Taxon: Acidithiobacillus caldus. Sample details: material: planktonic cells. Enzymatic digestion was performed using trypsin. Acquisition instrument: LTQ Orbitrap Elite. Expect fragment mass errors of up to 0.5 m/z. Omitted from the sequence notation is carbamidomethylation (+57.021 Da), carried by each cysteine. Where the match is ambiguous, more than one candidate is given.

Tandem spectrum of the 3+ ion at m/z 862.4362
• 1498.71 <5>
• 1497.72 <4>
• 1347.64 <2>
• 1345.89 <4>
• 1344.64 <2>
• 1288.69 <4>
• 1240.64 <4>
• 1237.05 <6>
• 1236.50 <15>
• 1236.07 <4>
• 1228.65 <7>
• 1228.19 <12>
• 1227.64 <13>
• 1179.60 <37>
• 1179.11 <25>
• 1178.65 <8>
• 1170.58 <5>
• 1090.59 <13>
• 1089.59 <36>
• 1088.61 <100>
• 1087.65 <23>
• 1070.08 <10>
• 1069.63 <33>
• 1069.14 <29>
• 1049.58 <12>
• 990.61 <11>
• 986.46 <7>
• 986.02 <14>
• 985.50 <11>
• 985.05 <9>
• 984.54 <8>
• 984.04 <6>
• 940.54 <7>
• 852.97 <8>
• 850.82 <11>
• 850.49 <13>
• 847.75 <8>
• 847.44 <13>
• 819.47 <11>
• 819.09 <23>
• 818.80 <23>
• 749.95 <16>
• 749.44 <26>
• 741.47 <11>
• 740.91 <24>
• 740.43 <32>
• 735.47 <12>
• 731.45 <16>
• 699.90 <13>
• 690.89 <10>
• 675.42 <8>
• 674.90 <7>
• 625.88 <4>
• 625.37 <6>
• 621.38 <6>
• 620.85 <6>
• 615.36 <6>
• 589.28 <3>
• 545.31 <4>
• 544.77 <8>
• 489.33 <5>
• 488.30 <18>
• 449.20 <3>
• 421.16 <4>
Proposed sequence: MPGYGTVNLGLHGTVPMQ[Deamidated]GSVPMLK
Estimated confidence: probable
Other contenders: nothing close
Mods: deamidation on Q18; Theoretical neutral mass: 2584.2852 Da; Error: +0.6 ppm; Observed mass: 2584.287 Da
Assigned peaks:
b4+ 449.20
y4+ 488.30
y4+ M+1 489.33
y10++ 544.77
b6-H2O+ 589.28
b12++ 620.85
b14-H2O++ 690.89
b14++ 699.90
y7+ 731.45
b15-H2O++ 740.43
b15++ 749.44
y24+++ 819.09
y18++ 940.54
b21++ 1049.58
y21++ 1069.14
y10+ 1088.61
y10+ M+1 1089.59
y23++ 1179.60
y24++ 1227.64
b12+ 1240.64
y12+ 1288.69
y13+ 1345.89
b15+ 1497.72
b15+ M+1 1498.71